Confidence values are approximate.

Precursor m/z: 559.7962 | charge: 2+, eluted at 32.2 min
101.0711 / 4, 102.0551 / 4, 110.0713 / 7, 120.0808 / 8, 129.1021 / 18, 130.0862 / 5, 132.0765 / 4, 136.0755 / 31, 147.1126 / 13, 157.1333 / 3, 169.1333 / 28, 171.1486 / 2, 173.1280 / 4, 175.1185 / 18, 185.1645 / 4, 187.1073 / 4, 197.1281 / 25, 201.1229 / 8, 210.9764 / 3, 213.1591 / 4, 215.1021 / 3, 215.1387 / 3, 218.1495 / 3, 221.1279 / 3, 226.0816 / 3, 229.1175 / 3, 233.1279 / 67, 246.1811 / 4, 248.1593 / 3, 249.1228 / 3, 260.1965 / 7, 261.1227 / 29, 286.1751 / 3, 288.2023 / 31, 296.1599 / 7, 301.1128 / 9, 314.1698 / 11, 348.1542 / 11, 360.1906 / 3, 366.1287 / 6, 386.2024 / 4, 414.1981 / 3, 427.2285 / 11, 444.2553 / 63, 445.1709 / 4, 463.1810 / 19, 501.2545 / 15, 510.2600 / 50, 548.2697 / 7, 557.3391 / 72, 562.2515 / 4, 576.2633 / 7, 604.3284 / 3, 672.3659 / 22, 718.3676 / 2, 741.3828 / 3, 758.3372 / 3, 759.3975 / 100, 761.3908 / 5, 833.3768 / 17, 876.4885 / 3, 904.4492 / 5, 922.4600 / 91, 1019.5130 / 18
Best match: VPYSDIPATR, secure
Formula: C50H79N13O16
Mass error: +1.0 ppm
Matched intensity: 76%
Observed mass: 1117.578 Da
Order not fixed by the main ion series: P7-T9
Peak identities: immonium Y 136.0755; a2 169.1333; y1 175.1185; b2 197.1281; int. DI-28 201.1229; int. DI 229.1175; int. PY-28 233.1279; int. PY 261.1227; int. PYS 348.1542; b3 360.1906; int. YSD 366.1287; y4-17 427.2285; y4 444.2553; int. PYSD 463.1810; y9-18^2+ 501.2545; y9^2+ 510.2600; y5 557.3391; b5 562.2515; int. PYSDI 576.2633; y6 672.3659; y7-18 741.3828; y7 759.3975; y8-18 904.4492; y8 922.4600; y9 1019.5130

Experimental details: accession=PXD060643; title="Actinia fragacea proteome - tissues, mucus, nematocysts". Origin (species): Actinia fragacea. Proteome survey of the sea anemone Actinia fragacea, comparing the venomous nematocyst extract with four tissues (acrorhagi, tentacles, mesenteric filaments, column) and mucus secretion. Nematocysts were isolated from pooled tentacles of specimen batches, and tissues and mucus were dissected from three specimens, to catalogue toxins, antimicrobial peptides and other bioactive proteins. Experimental condition: material: nematocysts; extract: SDT buffer protein extract, trypsin digest. Protein digestion was performed with trypsin. Acquired on Q Exactive HF.